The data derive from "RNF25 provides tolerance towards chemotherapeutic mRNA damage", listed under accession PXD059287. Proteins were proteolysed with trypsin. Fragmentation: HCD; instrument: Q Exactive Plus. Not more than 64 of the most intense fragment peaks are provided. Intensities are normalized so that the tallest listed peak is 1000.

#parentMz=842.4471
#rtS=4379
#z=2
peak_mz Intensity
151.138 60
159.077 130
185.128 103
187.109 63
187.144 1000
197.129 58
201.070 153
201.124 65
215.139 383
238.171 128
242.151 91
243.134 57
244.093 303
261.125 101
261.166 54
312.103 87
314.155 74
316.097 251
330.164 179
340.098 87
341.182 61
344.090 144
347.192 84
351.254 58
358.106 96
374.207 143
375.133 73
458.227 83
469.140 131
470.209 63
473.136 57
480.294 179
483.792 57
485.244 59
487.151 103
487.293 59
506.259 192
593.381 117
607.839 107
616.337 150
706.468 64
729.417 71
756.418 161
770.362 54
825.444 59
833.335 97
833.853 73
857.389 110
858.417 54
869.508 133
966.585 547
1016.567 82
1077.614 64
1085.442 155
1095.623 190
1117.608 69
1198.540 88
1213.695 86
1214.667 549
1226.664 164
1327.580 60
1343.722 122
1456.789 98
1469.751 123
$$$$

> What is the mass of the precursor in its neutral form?
Applying (m/z − 1.00728) × 2 yields 1682.880 Da.

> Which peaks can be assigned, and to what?
151.138: y1 +K(+4), 238.171: y2 +S, 351.254: y3 +L, 480.294: y4 +E, 593.381: y5 +I, 706.468: y6 +L, 966.585: y8 +PY, 483.792: y8²⁺, 1095.623: y9 +E, 1226.664: y10 +M, 1469.751: y12 +DQ, 215.139: b2 +TL, 330.164: b3 +D, 458.227: b4 +Q, 1077.614: y9-H2O, 197.129: b2-H2O, 187.144: a2, 374.207: int. PYL, 375.133: int. DQM, 487.293: int. PYLI, 616.337: int. PYLIE, 729.417: int. PYLIEL

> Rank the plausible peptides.
TLDQMEPYLIELSK(+4)
Conf.: 0.99
Could also be: nothing close

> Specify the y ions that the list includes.
y1, y2, y3, y4, y5, y6, y8, y9, y10 and y12.